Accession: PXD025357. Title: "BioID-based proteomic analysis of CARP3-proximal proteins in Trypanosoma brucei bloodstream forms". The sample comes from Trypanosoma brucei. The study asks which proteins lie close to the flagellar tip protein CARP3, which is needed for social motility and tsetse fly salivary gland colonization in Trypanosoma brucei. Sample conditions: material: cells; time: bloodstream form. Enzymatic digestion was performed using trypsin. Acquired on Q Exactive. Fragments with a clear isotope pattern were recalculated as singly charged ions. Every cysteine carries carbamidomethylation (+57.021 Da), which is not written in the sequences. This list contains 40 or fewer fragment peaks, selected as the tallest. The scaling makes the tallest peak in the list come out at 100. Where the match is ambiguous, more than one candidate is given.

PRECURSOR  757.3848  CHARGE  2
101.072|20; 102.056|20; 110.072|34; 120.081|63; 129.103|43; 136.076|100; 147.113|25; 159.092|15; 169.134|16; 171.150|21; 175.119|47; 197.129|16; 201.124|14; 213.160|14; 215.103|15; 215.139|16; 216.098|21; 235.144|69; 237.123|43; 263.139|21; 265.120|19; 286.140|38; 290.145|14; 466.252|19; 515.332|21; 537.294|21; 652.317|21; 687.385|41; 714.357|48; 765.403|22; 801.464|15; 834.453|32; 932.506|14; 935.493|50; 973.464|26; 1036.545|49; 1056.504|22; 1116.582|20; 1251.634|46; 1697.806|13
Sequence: YVSQTTFGDLNLR - 99%
Modifications: none; Formula: C67H104N18O22; Theoretical neutral mass: 1512.7573 Da; Explained intensity: 52%; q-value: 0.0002; From protein: Small nuclear RNA gene activation protein (SNAP) 50, putative (Tb09.211.1510, Q38E05); Observed mass: 1512.755 Da
Marked peaks: immonium Q 101.07 | immonium F 120.08 | immonium Y 136.08 | y1 175.12 | internal SQ 216.10 | a2 235.14 | b2 263.14 | internal GDL 286.14 | y4 515.33 | y6 687.39 | y7 834.45 | y8 935.49 | y9 1036.55 | y11 1251.63